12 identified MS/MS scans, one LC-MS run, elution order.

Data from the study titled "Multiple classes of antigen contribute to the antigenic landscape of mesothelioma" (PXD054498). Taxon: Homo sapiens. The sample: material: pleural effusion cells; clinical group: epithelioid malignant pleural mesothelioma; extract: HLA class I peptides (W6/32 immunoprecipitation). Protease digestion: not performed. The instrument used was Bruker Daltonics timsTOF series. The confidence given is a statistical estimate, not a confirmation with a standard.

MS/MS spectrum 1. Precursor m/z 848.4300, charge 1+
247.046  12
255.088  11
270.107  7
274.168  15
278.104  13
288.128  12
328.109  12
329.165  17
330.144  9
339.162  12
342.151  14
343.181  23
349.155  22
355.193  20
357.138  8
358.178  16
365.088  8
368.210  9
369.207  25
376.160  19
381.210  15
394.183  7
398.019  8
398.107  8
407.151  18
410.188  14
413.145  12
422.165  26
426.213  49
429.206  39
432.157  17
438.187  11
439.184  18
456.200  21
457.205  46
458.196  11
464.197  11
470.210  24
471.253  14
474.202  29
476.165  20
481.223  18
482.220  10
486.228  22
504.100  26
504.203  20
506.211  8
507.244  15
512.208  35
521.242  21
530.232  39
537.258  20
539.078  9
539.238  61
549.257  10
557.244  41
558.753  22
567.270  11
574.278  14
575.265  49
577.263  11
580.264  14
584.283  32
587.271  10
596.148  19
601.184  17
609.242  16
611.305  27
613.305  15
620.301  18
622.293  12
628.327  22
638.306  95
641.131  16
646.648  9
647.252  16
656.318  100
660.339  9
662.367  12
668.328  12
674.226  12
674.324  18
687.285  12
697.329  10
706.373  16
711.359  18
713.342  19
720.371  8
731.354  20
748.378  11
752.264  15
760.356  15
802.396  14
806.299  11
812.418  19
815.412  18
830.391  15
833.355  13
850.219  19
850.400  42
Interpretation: GETSVTVGV
Probability correct: 99%
PTMs: none; Formula: C35H61N9O15; Calculated mass: 847.4287 Da; Mass error: -7.1 ppm; Protein: Protein SON (SON, P18583); Neutral mass: 847.423 Da; Residues whose order the peaks leave open: G1-E2, S4-V5
Fragment assignments:
mz,ion
274.168,y(3)
662.367,y(7)
288.128,b(3)
474.202,b(5)
575.265,b(6)
674.324,b(7)
731.354,b(8)
357.138,b(4)-H2O
456.200,b(5)-H2O
557.244,b(6)-H2O
656.318,b(7)-H2O
713.342,b(8)-H2O
830.391,parent-H2O

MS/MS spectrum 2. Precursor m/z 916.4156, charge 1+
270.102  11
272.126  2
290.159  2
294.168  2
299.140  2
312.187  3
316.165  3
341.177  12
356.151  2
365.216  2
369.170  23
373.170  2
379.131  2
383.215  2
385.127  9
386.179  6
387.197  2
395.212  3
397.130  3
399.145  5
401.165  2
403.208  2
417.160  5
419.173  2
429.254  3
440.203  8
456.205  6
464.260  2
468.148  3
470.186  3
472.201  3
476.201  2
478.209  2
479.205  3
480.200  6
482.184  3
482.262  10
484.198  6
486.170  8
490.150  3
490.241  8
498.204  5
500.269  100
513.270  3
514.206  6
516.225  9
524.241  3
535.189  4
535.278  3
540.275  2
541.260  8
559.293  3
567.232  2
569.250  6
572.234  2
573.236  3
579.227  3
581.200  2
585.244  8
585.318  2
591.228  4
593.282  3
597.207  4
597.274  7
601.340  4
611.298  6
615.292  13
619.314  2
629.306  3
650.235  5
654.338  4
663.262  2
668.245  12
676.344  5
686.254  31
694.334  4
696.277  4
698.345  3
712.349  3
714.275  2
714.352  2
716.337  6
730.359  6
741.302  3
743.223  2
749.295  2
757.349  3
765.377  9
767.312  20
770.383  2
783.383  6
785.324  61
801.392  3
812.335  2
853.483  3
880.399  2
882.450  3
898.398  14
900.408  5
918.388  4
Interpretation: AETDPGDVL
Probability correct: 99%
PTMs: none; Formula: C38H61N9O17; Calculated mass: 915.4185 Da; Mass error: -11.1 ppm; Protein: Rho guanine nucleotide exchange factor 12 (ARHGEF12, Q9NZN5); Neutral mass: 915.408 Da; Residues whose order the peaks leave open: A1-E2, G6-D7
Fragment assignments:
mz,ion
403.208,y(4)
500.269,y(5)
615.292,y(6)
716.337,y(7)
417.160,b(4)
514.206,b(5)
686.254,b(7)
785.324,b(8)
482.262,y(5)-H2O
597.274,y(6)-H2O
399.145,b(4)-H2O
668.245,b(7)-H2O
767.312,b(8)-H2O
898.398,parent-H2O
270.102,internal DPG
272.126,internal GDV
369.170,internal PGDV
385.127,internal DPGD

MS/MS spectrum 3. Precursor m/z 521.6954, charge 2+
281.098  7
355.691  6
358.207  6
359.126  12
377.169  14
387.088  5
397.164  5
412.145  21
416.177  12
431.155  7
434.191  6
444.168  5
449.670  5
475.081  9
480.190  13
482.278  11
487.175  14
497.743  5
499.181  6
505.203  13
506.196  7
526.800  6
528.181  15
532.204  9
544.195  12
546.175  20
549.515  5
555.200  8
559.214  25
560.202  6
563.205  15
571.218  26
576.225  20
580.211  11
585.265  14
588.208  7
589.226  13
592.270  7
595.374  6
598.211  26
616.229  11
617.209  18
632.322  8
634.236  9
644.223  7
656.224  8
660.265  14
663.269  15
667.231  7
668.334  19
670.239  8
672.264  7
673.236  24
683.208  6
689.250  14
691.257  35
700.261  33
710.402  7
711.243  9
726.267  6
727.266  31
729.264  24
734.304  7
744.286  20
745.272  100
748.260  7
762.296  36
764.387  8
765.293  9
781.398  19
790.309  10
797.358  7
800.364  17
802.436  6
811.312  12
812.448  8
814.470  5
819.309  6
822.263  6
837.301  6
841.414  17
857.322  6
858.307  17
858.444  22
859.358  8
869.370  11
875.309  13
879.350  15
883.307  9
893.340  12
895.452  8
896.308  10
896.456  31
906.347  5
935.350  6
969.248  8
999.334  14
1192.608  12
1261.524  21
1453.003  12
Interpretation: GEFDNAGAMM
Probability correct: 99%
PTMs: none; Formula: C42H63N11O16S2; Calculated mass: 1041.3896 Da; Mass error: -12.8 ppm; Neutral mass: 1041.376 Da; Residues whose order the peaks leave open: G1-N5
Fragment assignments:
mz,ion
281.098,y(2)
480.190,y(5)
563.205,b(5)
634.236,b(6)
691.257,b(7)
762.296,b(8)
893.340,b(9)
431.155,b(4)-H2O
546.175,b(5)-NH3
616.229,b(6)-H2O
617.209,b(6)-NH3
744.286,b(8)-H2O
745.272,b(8)-NH3
663.269,a(7)
734.304,a(8)

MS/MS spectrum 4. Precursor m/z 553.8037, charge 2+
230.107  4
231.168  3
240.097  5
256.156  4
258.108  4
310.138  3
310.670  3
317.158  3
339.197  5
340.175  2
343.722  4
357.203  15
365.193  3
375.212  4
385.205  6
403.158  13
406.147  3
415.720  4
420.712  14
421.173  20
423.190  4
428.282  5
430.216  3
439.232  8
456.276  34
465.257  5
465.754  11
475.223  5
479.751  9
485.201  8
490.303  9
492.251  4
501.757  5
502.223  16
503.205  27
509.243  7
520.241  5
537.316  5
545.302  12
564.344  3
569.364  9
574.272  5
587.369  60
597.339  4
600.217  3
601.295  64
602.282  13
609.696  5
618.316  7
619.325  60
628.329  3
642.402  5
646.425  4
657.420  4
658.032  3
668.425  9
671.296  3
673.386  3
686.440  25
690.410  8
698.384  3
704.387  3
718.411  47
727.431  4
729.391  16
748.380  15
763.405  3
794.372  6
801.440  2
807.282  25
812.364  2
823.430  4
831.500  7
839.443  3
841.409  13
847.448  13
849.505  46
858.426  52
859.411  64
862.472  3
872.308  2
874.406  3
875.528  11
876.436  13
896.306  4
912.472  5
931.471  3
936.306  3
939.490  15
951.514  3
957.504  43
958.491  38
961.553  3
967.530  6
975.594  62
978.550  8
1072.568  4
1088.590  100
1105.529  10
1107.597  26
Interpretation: QEYVVKEVL
Probability correct: 99%
PTMs: none; Formula: C51H83N11O16; Calculated mass: 1105.6019 Da; Mass error: -8.2 ppm; Protein: Periplakin (PPL, O60437); Neutral mass: 1105.593 Da; Residues whose order the peaks leave open: K6-E7, V8-L9
Fragment assignments:
mz,ion
231.168,y(2)
587.369,y(5)
686.440,y(6)
343.722,y(6) 2+
849.505,y(7)
978.550,y(8)
258.108,b(2)
421.173,b(3)
520.241,b(4)
619.325,b(5)
876.436,b(7)
569.364,y(5)-H2O
668.425,y(6)-H2O
831.500,y(7)-H2O
961.553,y(8)-NH3
240.097,b(2)-H2O
403.158,b(3)-H2O
502.223,b(4)-H2O
503.205,b(4)-NH3
601.295,b(5)-H2O
602.282,b(5)-NH3
729.391,b(6)-H2O
365.193,b(6)-H2O 2+
858.426,b(7)-H2O
859.411,b(7)-NH3
430.216,b(7)-NH3 2+
957.504,b(8)-H2O
958.491,b(8)-NH3
479.751,b(8)-NH3 2+
230.107,a(2)
492.251,a(4)
545.302,parent-NH3 2+
456.276,internal VVKE
490.303,internal YVVK

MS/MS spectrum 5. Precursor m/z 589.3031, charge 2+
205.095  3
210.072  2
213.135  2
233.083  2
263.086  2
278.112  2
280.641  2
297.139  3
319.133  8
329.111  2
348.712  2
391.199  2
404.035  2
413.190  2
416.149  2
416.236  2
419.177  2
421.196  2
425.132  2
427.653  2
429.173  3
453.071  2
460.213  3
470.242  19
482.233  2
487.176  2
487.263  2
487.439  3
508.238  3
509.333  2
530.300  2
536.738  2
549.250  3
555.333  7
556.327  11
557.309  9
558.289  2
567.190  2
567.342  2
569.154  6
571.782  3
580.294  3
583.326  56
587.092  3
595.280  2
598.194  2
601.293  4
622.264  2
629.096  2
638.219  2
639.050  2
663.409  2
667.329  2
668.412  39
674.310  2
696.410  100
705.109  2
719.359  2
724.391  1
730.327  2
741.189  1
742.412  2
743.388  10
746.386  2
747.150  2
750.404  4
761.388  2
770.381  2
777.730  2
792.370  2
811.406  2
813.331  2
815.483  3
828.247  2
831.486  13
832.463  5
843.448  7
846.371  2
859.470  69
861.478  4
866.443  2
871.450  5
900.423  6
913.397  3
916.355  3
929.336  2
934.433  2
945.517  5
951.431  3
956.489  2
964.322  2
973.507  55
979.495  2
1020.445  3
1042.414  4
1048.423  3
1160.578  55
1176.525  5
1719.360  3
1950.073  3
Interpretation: RQGQIIYNW
Probability correct: 95%
PTMs: none; Formula: C54H80N16O14; Calculated mass: 1176.6040 Da; Mass error: -10.5 ppm; Neutral mass: 1176.592 Da; Residues whose order the peaks leave open: R1-Q4
Fragment assignments:
mz,ion
205.095,y(1)
319.133,y(2)
595.280,y(4)
470.242,b(4)
583.326,b(5)
696.410,b(6)
348.712,b(6) 2+
859.470,b(7)
973.507,b(8)
487.263,b(8) 2+
956.489,b(8)-NH3
555.333,a(5)
668.412,a(6)
831.486,a(7)
945.517,a(8)
580.294,parent-H2O 2+
278.112,internal YN
391.199,internal IYN

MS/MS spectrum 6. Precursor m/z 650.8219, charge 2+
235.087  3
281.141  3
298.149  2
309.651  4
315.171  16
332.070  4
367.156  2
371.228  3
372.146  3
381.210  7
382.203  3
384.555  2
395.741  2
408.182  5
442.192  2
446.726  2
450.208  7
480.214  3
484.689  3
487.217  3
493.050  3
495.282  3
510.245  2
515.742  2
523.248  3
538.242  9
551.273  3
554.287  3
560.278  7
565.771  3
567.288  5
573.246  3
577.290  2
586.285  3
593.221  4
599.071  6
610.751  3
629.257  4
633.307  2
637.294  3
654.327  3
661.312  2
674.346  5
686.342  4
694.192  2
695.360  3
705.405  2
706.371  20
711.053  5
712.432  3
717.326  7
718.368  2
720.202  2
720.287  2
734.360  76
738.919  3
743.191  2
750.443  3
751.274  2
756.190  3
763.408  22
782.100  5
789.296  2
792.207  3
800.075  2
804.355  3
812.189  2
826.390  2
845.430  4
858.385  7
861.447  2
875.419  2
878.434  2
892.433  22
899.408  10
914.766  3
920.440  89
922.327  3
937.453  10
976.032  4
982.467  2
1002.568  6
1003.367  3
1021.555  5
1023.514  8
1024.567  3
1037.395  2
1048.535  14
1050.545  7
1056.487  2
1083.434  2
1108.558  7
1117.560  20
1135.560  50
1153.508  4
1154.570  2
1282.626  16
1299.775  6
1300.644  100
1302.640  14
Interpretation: RSMYPVWKSF
Probability correct: 98%
PTMs: none; Formula: C62H89N15O14S; Calculated mass: 1299.6434 Da; Mass error: -10.9 ppm; Protein: F-BAR and double SH3 domains protein 2 (FCHSD2, O94868); Neutral mass: 1299.629 Da; Residues whose order the peaks leave open: R1-Y4, P5-V6
Fragment assignments:
mz,ion
381.210,y(3)
567.288,y(4)
763.408,y(6)
382.203,y(6) 2+
538.242,b(4)
734.360,b(6)
920.440,b(7)
1048.535,b(8)
1135.560,b(9)
717.326,b(6)-NH3
1117.560,b(9)-H2O
510.245,a(4)
706.371,a(6)
892.433,a(7)
1300.644,parent

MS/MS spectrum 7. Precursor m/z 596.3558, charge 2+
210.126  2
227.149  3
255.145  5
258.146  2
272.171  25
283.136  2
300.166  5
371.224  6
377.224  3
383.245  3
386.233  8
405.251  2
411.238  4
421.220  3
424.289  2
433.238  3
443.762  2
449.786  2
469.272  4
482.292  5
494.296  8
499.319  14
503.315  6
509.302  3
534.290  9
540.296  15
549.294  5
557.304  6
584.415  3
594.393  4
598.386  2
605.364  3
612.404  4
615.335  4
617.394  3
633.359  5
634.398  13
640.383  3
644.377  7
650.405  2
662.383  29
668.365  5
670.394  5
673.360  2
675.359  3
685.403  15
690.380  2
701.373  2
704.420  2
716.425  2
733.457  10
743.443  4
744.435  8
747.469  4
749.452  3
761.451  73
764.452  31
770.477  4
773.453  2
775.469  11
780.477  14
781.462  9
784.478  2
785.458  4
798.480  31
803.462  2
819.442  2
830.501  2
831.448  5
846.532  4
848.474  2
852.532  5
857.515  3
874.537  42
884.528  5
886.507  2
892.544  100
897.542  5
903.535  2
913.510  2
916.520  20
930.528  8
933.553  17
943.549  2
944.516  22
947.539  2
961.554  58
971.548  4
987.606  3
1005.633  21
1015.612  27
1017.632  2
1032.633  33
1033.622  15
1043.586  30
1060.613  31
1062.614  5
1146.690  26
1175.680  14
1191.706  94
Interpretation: WIKEKIYVL
Probability correct: 99%
PTMs: none; Formula: C60H94N12O13; Calculated mass: 1190.7063 Da; Mass error: -7.8 ppm; Protein: Enhancer of rudimentary homolog (ERH, P84090); Neutral mass: 1190.697 Da; Residues whose order the peaks leave open: none
Fragment assignments:
mz,ion
764.452,y(6)
892.544,y(7)
1005.633,y(8)
503.315,y(8) 2+
300.166,b(2)
557.304,b(4)
685.403,b(5)
798.480,b(6)
961.554,b(7)
1060.613,b(8)
874.537,y(7)-H2O
987.606,y(8)-H2O
411.238,b(3)-NH3
668.365,b(5)-NH3
780.477,b(6)-H2O
781.462,b(6)-NH3
943.549,b(7)-H2O
944.516,b(7)-NH3
1043.586,b(8)-NH3
272.171,a(2)
770.477,a(6)
933.553,a(7)
1191.706,parent
258.146,internal KE
371.224,internal IKE
386.233,internal KEK
405.251,internal KIY
499.319,internal IKEK
534.290,internal EKIY

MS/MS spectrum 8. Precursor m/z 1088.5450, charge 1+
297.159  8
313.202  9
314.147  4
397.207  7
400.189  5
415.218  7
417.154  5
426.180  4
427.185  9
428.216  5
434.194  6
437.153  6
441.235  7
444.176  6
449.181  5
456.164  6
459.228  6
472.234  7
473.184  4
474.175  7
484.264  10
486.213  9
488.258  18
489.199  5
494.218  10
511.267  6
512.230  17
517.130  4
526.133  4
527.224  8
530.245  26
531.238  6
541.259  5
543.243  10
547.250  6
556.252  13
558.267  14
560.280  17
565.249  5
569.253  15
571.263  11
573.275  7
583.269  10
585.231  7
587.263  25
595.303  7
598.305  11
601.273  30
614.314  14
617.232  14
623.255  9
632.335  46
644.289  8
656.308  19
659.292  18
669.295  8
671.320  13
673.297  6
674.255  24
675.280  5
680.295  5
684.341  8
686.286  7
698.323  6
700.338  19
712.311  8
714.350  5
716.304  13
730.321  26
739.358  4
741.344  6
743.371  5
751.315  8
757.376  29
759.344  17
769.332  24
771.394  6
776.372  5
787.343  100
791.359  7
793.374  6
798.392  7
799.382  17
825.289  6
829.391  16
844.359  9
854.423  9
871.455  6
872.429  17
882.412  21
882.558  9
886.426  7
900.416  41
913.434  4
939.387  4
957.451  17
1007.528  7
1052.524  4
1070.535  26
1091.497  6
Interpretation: AEITDAEGLGL
Probability correct: 99%
PTMs: none; Formula: C46H77N11O19; Calculated mass: 1087.5397 Da; Mass error: -1.8 ppm; Protein: Dynactin subunit 1 (DCTN1, Q14203); Neutral mass: 1087.538 Da; Residues whose order the peaks leave open: A1-T4
Fragment assignments:
mz,ion
488.258,y(5)
415.218,b(4)
530.245,b(5)
601.273,b(6)
730.321,b(7)
787.343,b(8)
900.416,b(9)
957.451,b(10)
656.308,y(7)-H2O
757.376,y(8)-H2O
512.230,b(5)-H2O
583.269,b(6)-H2O
712.311,b(7)-H2O
769.332,b(8)-H2O
882.412,b(9)-H2O
759.344,a(8)
872.429,a(9)
1070.535,parent-H2O
417.154,internal TDAE

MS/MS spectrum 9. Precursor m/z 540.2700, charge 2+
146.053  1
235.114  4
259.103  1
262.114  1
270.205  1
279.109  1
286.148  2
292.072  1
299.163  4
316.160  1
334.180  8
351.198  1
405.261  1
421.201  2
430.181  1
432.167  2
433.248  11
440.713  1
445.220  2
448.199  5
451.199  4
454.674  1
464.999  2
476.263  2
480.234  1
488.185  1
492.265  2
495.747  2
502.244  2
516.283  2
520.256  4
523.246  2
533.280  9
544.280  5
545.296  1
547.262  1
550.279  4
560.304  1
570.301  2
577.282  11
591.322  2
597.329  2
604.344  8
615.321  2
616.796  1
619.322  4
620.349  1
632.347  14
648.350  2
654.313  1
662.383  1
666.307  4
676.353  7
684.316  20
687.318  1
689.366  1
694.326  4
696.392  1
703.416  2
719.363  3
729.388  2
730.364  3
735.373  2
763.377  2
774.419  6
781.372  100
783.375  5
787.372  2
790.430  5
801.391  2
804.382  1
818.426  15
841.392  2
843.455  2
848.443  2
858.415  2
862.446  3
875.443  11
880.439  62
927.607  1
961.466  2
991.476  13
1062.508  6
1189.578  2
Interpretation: AQVPHVWGW
Probability correct: 99%
PTMs: none; Formula: C53H70N14O11; Calculated mass: 1078.5348 Da; Mass error: -8.7 ppm; Protein: Mitotic interactor and substrate of PLK1 (MISP, Q8IVT2); Neutral mass: 1078.525 Da; Residues whose order the peaks leave open: A1-Q2
Fragment assignments:
mz,ion
262.114,y(2)
448.199,y(3)
547.262,y(4)
684.316,y(5)
781.372,y(6)
880.439,y(7)
533.280,b(5)
632.347,b(6)
818.426,b(7)
875.443,b(8)
430.181,y(3)-H2O
991.476,y(8)-NH3
615.321,b(6)-NH3
801.391,b(7)-NH3
858.415,b(8)-NH3
604.344,a(6)
790.430,a(7)
235.114,internal PH
286.148,internal VW
334.180,internal VPH
433.248,internal VPHV
480.234,internal HVWG
520.256,internal PHVW
577.282,internal PHVWG

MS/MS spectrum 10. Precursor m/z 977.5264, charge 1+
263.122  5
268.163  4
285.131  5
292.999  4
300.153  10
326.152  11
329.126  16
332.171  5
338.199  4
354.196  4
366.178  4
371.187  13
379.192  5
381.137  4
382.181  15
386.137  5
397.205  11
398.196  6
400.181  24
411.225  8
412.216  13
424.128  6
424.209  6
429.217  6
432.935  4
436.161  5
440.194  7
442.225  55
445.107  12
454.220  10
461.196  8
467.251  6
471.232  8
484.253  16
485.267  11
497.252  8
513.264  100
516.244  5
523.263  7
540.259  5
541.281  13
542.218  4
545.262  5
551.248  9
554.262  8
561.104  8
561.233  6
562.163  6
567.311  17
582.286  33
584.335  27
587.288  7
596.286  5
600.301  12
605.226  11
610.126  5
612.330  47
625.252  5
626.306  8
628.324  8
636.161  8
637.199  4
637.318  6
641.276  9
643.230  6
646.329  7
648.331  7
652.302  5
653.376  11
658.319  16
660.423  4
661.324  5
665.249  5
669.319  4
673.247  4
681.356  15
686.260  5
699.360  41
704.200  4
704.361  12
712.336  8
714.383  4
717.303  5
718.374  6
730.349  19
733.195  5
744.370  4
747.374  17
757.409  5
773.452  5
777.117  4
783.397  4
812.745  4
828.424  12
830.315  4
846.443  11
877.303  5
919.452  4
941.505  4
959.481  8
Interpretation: GEIAAAVSFI
Probability correct: 99%
PTMs: none; Formula: C45H72N10O14; Calculated mass: 976.5229 Da; Mass error: -3.9 ppm; Protein: Protein BTG1 (BTG1, P62324); Neutral mass: 976.519 Da; Residues whose order the peaks leave open: G1-I3, F9-I10
Fragment assignments:
mz,ion
300.153,b(3)
371.187,b(4)
442.225,b(5)
513.264,b(6)
612.330,b(7)
699.360,b(8)
773.452,y(8)-H2O
424.209,b(5)-H2O
681.356,b(8)-H2O
828.424,b(9)-H2O
485.267,a(6)
584.335,a(7)

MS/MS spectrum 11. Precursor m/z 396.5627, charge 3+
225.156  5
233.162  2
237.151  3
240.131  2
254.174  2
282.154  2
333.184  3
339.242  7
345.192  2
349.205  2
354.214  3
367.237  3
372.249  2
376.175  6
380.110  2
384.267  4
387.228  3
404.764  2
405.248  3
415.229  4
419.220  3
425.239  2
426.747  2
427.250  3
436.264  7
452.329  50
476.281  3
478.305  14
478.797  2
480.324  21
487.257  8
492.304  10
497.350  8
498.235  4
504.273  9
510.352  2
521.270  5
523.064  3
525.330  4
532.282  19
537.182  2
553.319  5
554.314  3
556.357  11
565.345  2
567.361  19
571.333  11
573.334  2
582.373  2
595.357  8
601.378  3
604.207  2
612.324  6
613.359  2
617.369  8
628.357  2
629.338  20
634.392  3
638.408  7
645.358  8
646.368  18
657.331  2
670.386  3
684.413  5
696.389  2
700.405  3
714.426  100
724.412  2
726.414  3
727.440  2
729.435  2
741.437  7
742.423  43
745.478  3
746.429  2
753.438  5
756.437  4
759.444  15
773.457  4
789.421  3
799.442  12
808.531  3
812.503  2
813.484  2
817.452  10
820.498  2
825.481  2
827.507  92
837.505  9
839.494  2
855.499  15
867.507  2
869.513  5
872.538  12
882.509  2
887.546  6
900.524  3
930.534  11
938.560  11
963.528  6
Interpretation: KLFDIRPIW
Probability correct: 90%
PTMs: none; Formula: C59H90N14O12; Calculated mass: 1186.6863 Da; Mass error: -16.8 ppm; Protein: General transcription factor 3C polypeptide 5 (GTF3C5, Q9Y5Q8); Neutral mass: 1186.666 Da; Residues whose order the peaks leave open: K1-F3, P7-I8
Fragment assignments:
mz,ion
415.229,y(3)
571.333,y(4)
684.413,y(5)
799.442,y(6)
504.273,b(4)
617.369,b(5)
773.457,b(6)
387.228,b(6) 2+
492.304,b(8) 2+
553.319,y(4)-H2O
554.314,y(4)-NH3
225.156,b(2)-NH3
487.257,b(4)-NH3
756.437,b(6)-NH3
426.747,b(7)-H2O 2+
427.250,b(7)-NH3 2+
476.281,a(4)

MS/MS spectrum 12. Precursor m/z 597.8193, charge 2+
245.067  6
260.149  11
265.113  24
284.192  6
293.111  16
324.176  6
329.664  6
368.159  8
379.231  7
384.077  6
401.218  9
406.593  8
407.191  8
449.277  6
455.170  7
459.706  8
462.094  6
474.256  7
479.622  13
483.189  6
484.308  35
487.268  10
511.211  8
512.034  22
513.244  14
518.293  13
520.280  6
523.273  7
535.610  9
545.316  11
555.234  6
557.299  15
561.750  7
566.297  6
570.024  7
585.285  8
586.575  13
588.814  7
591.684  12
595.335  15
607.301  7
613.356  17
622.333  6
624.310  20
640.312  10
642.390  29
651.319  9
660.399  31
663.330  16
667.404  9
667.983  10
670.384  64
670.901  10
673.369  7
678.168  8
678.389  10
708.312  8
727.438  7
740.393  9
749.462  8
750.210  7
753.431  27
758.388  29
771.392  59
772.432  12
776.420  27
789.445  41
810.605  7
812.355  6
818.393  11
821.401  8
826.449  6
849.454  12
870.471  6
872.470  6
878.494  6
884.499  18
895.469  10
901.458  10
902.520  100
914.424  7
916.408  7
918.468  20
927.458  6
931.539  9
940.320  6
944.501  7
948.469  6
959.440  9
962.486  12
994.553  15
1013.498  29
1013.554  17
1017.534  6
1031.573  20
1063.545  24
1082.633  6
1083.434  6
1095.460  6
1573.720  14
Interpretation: YELEKLWTL
Probability correct: 99%
PTMs: none; Formula: C58H87N11O16; Calculated mass: 1193.6332 Da; Mass error: -7.7 ppm; Protein: Mitochondrial assembly of ribosomal large subunit protein 1 (MALSU1, Q96EH3); Neutral mass: 1193.624 Da; Residues whose order the peaks leave open: none
Fragment assignments:
mz,ion
660.399,y(5)
789.445,y(6)
902.520,y(7)
1031.573,y(8)
293.111,b(2)
663.330,b(5)
776.420,b(6)
962.486,b(7)
1063.545,b(8)
401.218,y(3)-H2O
642.390,y(5)-H2O
772.432,y(6)-NH3
884.499,y(7)-H2O
1013.554,y(8)-H2O
758.388,b(6)-H2O
944.501,b(7)-H2O
523.273,b(8)-H2O 2+
265.113,a(2)
588.814,parent-H2O 2+
484.308,internal LEKL
557.299,internal EKLW